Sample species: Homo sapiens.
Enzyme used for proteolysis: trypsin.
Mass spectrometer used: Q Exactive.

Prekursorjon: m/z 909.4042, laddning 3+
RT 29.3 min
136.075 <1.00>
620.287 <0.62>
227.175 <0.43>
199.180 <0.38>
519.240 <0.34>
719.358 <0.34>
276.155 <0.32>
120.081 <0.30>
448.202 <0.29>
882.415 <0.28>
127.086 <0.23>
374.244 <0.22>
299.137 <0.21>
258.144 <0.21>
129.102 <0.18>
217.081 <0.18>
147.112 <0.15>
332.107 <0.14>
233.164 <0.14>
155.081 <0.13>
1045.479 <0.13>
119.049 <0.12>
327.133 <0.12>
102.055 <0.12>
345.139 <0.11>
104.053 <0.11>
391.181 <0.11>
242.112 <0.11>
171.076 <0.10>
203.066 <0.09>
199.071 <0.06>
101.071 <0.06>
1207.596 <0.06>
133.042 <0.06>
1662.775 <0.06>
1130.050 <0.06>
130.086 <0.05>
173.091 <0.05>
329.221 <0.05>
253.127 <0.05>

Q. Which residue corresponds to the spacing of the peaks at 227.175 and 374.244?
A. The gap comes to 147.069. The residue that fits is phenylalanine (F), residue mass 147.068.

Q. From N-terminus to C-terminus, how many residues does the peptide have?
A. The peptide is 23 residues long.

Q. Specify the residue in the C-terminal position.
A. It is lysine (K).

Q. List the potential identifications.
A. ILFINNC(cam)QMTDDSEYYVTAGDEK (0.99)

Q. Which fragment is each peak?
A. [(147.112, "y(1)"), (276.155, "y(2)"), (391.181, "y(3)"), (448.202, "y(4)"), (519.240, "y(5)"), (620.287, "y(6)"), (719.358, "y(7)"), (882.415, "y(8)"), (1045.479, "y(9)"), (227.175, "b(2)"), (374.244, "b(3)"), (129.102, "y(1)-H2O"), (130.086, "y(1)-NH3"), (258.144, "y(2)-H2O"), (199.180, "a(2)"), (155.081, "internal TA-H2O"), (173.091, "internal TA"), (199.071, "internal TD-H2O"), (203.066, "internal DS"), (217.081, "internal TD"), (299.137, "internal YY-CO"), (327.133, "internal YY"), (332.107, "internal TDD"), (345.139, "internal TAGD"), (101.071, "imm Q"), (102.055, "imm E"), (104.053, "imm M"), (120.081, "imm F"), (133.042, "imm C(cam)"), (136.075, "imm Y")]